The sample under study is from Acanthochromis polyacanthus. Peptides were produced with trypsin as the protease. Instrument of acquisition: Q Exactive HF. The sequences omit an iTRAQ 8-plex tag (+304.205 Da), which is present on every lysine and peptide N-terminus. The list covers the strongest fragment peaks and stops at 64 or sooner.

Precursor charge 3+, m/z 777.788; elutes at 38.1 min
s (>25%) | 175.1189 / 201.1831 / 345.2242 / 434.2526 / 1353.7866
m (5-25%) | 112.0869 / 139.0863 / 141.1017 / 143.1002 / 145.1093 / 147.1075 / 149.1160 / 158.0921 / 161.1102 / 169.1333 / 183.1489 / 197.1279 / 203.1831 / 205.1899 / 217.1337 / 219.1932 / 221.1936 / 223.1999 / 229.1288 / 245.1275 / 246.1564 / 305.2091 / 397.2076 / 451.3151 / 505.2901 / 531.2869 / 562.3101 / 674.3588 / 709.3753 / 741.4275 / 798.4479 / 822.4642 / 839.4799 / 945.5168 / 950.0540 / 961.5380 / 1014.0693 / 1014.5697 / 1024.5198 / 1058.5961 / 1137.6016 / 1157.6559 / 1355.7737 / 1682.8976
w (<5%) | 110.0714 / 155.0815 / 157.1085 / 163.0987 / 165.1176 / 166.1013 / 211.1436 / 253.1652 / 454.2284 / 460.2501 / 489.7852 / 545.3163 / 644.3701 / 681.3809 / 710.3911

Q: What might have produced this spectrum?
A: EAGFLRPVVIFGPIADVAR (confidence 99%)

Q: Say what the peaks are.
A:
| m/z | ion |
|---|---|
| 112.0869 | imm. R-NH3 |
| 155.0815 | GP internal |
| 157.1085 | y1-H2O |
| 158.0921 | y1-NH3 |
| 169.1333 | PV-CO internal |
| 175.1189 | y1 |
| 183.1489 | PI-CO internal |
| 197.1279 | PV internal |
| 211.1436 | PI internal |
| 229.1288 | y2-NH3 |
| 246.1564 | y2 |
| 305.2091 | intact tag |
| 345.2242 | y3 |
| 397.2076 | PIAD internal |
| 434.2526 | b1 |
| 460.2501 | y4 |
| 489.7852 | b6(2+) |
| 505.2901 | b2 |
| 531.2869 | y5 |
| 562.3101 | b3 |
| 644.3701 | y6 |
| 681.3809 | a4 |
| 709.3753 | b4 |
| 741.4275 | y7 |
| 798.4479 | y8 |
| 822.4642 | b5 |
| 945.5168 | y9 |
| 961.5380 | b6-NH3 |
| 1058.5961 | y10 |
| 1157.6559 | y11 |
| 1353.7866 | y13 |

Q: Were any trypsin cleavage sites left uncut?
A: No, none.